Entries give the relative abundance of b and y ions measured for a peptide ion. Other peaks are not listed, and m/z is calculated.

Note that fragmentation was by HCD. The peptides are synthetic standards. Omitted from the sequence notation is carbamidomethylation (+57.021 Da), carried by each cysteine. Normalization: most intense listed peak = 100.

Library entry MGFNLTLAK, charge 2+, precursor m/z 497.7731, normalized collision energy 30
147.113[28.39] y(1),189.069[24.55] b(2),218.150[15.33] y(2),331.234[12.24] y(3),
432.282[21.62] y(4),545.366[16.36] y(5),659.409[33.69] y(6),806.477[26.93] y(7),
863.499[100.00] y(8)

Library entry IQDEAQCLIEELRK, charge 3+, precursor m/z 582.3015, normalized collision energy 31
147.113[3.45] y(1),242.150[24.15] b(2),273.174[0.52] y(4)(2+),303.214[5.91] y(2),
337.695[1.66] y(5)(2+),357.177[4.20] b(3),394.237[4.12] y(6)(2+),416.298[11.66] y(3),
450.779[1.59] y(7)(2+),486.219[1.85] b(4),530.795[10.64] y(8)(2+),545.341[14.95] y(4),
557.257[3.06] b(5),594.824[11.62] y(9)(2+),630.342[25.22] y(10)(2+),674.383[46.29] y(5),
685.315[3.51] b(6),694.864[18.43] y(11)(2+),752.377[100.00] y(12)(2+),787.467[37.16] y(6),
799.896[2.45] b(13)(2+),816.406[33.15] y(13)(2+),845.346[4.97] b(7),900.551[15.86] y(7),
958.430[2.13] b(8),1060.582[20.57] y(8),1188.641[5.49] y(9),1259.678[3.53] y(10),
1388.720[0.63] y(11)

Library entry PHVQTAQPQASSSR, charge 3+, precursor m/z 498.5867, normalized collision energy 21
175.119[0.14] y(1),218.611[0.13] y(4)(2+),231.627[0.12] b(4)(2+),235.119[1.94] b(2),
254.130[0.47] y(5)(2+),262.151[0.57] y(2),282.150[1.67] b(5)(2+),317.669[7.98] b(6)(2+),
334.187[1.24] b(3),349.183[2.32] y(3),366.685[100.00] y(7)(2+),381.698[19.87] b(7)(2+),
430.225[2.49] b(8)(2+),430.715[3.36] y(8)(2+),436.215[11.24] y(4),462.246[4.14] b(4),
466.233[0.20] y(9)(2+),494.254[5.82] b(9)(2+),507.252[22.78] y(5),516.757[0.55] y(10)(2+),
529.773[4.69] b(10)(2+),563.294[5.38] b(5),573.289[0.68] b(11)(2+),580.786[0.21] y(11)(2+),
630.321[0.12] y(12)(2+),634.331[16.96] b(6),635.311[8.12] y(6),732.363[52.20] y(7),
762.389[43.29] b(7),860.422[1.86] y(8),987.501[0.37] b(9)

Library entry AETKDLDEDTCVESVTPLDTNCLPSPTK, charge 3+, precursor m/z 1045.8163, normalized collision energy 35
147.113[12.27] y(1),201.087[31.49] b(2),248.160[11.38] y(2),302.135[7.06] b(3),
345.213[72.12] y(3),432.245[19.75] y(4),509.222[8.57] b(9)(2+),529.298[100.00] y(5),
545.257[24.23] b(5),559.746[9.44] b(10)(2+),642.382[20.97] y(6),658.341[13.93] b(6),
773.368[22.38] b(7),802.413[14.18] y(7),902.410[11.51] b(8),916.456[12.99] y(8),
1118.485[11.93] b(10),1132.530[21.90] y(10),1245.614[11.37] y(11),1278.515[9.14] b(11),
1342.667[45.61] y(12),1443.715[10.84] y(13)

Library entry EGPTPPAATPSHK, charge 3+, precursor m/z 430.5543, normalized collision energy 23
147.113[0.94] y(1),187.071[0.92] b(2),234.632[4.50] y(4)(2+),284.172[0.59] y(2),
285.156[2.43] y(5)(2+),320.674[0.83] y(6)(2+),356.193[0.40] y(7)(2+),371.204[1.11] y(3),
385.172[0.49] b(4),404.719[8.39] y(8)(2+),453.246[100.00] y(9)(2+),468.257[16.38] y(4),
482.225[1.41] b(5),503.769[5.58] y(10)(2+),552.296[3.28] y(11)(2+),569.304[2.91] y(5),
579.277[0.14] b(6),580.807[1.34] y(12)(2+),640.341[2.63] y(6),650.314[1.20] b(7),
711.378[1.77] y(7),721.352[1.70] b(8),808.431[2.87] y(8),822.399[0.14] b(9),
905.484[0.69] y(9)

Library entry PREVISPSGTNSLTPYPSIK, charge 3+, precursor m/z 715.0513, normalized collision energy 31
147.113[15.82] y(1),260.197[3.51] y(2),341.698[4.77] b(6)(2+),347.229[3.21] y(3),
352.703[16.42] y(6)(2+),390.224[4.28] b(7)(2+),403.226[5.80] y(7)(2+),444.282[59.91] y(4),
462.251[3.54] b(9)(2+),482.272[11.23] b(4),512.775[8.37] b(10)(2+),569.796[9.85] b(11)(2+),
595.356[32.62] b(5),607.345[9.96] y(5),613.312[39.06] b(12)(2+),669.854[8.62] b(13)(2+),
682.388[46.09] b(6),682.856[5.35] y(13)(2+),704.398[100.00] y(6),720.378[14.09] b(14)(2+),
731.383[6.69] y(14)(2+),805.445[75.98] y(7),866.473[16.30] b(8),918.529[20.81] y(8),
923.495[15.27] b(9),1005.562[17.83] y(9),1024.542[11.45] b(10),1119.604[10.46] y(10),
1138.585[3.86] b(11),1225.617[5.14] b(12)

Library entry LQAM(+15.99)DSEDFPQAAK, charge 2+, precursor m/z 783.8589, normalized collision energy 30
147.113[27.42] y(1),218.150[20.50] y(2),242.150[99.41] b(2),289.187[28.69] y(3),
313.187[36.18] b(3),417.246[5.93] y(4),460.222[6.34] b(4),514.298[100.00] y(5),
627.769[3.63] y(11)(2+),661.367[44.17] y(6),727.317[4.32] y(13)(2+),776.394[32.96] y(7),
905.436[21.31] y(8),992.468[32.74] y(9),1107.495[45.43] y(10),1254.531[16.21] y(11),
1325.568[48.12] y(12)